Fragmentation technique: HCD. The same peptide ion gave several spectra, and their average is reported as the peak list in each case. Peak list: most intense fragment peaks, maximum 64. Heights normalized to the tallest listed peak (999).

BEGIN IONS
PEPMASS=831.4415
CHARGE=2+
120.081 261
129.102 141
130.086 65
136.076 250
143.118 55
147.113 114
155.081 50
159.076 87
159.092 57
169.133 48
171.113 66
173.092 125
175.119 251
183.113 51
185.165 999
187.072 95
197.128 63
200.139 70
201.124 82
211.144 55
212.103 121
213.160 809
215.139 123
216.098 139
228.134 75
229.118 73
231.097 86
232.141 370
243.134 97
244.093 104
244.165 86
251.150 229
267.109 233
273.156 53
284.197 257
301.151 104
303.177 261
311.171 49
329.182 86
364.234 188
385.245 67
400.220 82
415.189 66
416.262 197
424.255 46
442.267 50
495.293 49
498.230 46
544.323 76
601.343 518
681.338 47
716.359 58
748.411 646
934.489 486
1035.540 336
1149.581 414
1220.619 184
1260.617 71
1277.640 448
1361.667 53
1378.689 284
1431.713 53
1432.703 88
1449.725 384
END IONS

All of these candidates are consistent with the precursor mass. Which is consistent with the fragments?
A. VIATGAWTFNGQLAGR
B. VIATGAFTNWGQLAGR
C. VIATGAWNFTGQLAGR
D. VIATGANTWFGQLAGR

D
The matched b and y ions number 15 for A, 15 for B, 15 for C and 18 for D.

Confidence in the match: almost certain
Ions assigned: 120.08 [F immonium], 155.08 [AT-H2O internal], 159.08 [TG internal], 159.09 [W immonium], 173.09 [AT internal], 175.12 [y1], 185.17 [a2], 213.16 [b2], 216.10 [NT internal], 232.14 [y2], 284.20 [b3], 301.15 [ATGA internal], 303.18 [y3], 385.25 [b4], 416.26 [y4], 424.26 [b5-H2O], 442.27 [b5], 495.29 [b6-H2O], 544.32 [y5], 601.34 [y6], 681.34 [y13-NH3^2], 716.36 [y14-H2O^2], 748.41 [y7], 934.49 [y8], 1035.54 [y9], 1149.58 [y10], 1220.62 [y11], 1260.62 [y12-NH3], 1277.64 [y12], 1361.67 [y13-NH3], 1378.69 [y13], 1431.71 [y14-H2O], 1432.70 [y14-NH3], 1449.73 [y14]